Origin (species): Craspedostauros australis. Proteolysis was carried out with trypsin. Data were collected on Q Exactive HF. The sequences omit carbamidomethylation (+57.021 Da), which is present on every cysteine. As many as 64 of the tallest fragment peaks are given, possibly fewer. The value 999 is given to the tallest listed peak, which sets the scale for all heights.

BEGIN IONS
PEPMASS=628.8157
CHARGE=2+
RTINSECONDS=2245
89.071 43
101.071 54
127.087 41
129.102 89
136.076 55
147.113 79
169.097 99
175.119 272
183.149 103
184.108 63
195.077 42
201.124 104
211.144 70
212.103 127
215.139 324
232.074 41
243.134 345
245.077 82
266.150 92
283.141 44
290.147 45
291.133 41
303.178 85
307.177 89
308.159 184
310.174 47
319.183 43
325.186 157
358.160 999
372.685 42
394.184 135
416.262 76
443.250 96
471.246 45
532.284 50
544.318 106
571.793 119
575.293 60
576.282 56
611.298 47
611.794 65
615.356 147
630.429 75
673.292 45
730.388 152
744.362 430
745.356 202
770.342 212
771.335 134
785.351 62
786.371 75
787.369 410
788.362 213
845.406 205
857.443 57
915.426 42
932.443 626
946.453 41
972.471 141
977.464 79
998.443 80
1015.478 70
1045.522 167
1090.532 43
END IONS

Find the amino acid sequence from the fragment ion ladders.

The uncharged mass of the precursor at m/z 628.8157 (2+) is 1255.617 Da.

y ions, from the C-terminus, starting at water plus a proton (19.018):
y1 175.119: +156.101 = R
y2 303.178: +128.059 = Q
y3 416.262: +113.084 = L/I
y4 544.318: +128.056 = Q
y5 615.356: +71.038 = A
y6 730.388: +115.032 = D
y7 845.406: +115.018 = D
y8 932.443: +87.037 = S
y9 1045.522: +113.079 = L/I
MH+ minus the last y ion: 211.10 = a gap (could be N + P, in either order)

From the N-terminus, the b series, with one proton (1.007) as its origin:
b2 212.103: +211.096 = a gap (could be N + P, in either order)
b3 325.186: +113.083 = L/I

These steps get as far as [gap 211.096]LSDDAQLQR, leaving the gaps open. L = Leu or Ile.

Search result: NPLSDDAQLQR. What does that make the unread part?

211.096 = NP (calculated 211.096)
Its calculated mass is 1255.616 Da, and the precursor gives 1255.617.

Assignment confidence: 99%
Interpreted peaks:
ion	m/z
y1	175.119
y2	303.178
y3	416.262
y4	544.318
y5	615.356
y6	730.388
y7	845.406
y8	932.443
y9	1045.522
y10^2	571.793
b2	212.103
b3	325.186
y8-NH3	915.426
b2-NH3	195.077
b3-H2O	307.177
b3-NH3	308.159
a2	184.108
Imm-Q	101.071